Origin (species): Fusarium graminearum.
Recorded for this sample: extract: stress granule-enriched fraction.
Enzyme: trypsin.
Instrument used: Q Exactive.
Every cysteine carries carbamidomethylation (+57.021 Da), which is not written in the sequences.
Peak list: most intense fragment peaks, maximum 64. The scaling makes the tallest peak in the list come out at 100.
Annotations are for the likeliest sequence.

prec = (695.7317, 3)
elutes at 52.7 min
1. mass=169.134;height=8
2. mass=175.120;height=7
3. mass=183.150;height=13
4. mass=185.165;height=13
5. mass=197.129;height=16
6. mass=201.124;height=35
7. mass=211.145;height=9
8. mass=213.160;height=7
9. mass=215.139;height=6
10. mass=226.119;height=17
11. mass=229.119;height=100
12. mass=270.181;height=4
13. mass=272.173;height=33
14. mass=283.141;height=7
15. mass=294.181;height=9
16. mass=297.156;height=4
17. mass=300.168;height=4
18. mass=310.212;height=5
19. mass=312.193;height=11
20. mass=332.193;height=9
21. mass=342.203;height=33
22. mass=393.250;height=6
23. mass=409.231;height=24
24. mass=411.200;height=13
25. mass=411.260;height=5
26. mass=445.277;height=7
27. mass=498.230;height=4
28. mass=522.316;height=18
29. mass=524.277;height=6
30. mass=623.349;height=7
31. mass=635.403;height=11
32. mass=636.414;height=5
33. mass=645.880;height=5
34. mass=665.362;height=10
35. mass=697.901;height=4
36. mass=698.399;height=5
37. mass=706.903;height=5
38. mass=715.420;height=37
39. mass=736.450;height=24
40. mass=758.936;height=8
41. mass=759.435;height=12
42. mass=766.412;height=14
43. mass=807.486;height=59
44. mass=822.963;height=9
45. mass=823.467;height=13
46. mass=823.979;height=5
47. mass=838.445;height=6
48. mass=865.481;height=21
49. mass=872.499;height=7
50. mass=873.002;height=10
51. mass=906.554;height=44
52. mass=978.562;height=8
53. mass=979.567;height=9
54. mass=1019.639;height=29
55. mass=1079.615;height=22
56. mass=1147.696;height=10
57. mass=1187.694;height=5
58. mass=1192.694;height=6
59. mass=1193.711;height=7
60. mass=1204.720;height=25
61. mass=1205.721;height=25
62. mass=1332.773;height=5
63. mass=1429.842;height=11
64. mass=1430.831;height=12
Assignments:
m/z 175.120: y1
m/z 272.173: y2
m/z 409.231: y3
m/z 522.316: y4
m/z 635.403: y5
m/z 736.450: y6
m/z 807.486: y7
m/z 906.554: y8
m/z 1019.639: y9
m/z 1147.696: y10
m/z 1204.720: y11
m/z 1332.773: y12
m/z 1429.842: y13
m/z 715.420: y13^2+
m/z 758.936: y14^2+
m/z 822.963: y16^2+
m/z 872.499: y17^2+
m/z 229.119: b2
m/z 342.203: b3
m/z 1187.694: y11-NH3
m/z 706.903: y13-NH3^2+
m/z 201.124: a2
m/z 185.165: internal IV-CO
m/z 213.160: internal IV
m/z 215.139: internal TI
m/z 226.119: internal PQ
m/z 270.181: internal IVG
m/z 283.141: internal PQG
m/z 411.200: internal PQGQ
m/z 623.349: internal PQGQLV
m/z 759.435: y14^2+ iso1
m/z 823.467: y16^2+ iso1
m/z 873.002: y17^2+ iso1
m/z 1205.721: y11 iso1
Call: VEIVGASPQGQLVATIIHPR, probability 0.99
Modified residues: none; Chemical formula: C93H157N27O27; Bond coverage: 17 of 19; Protein: Probable endonuclease LCL3 (FUG_LOCUS55325, A0A2H3G8M2); Order not shown by the fragments: V1-E2, G5-A6
Another precursor seems to contribute: VPITIVTGYLGAGK [z=2] - b2 197.129, b3 310.212, y4 332.193, b4 411.260, y5 445.277, y7 665.362, y8 766.412, y9 865.481, y10 978.562, y11 1079.615, y12 1192.694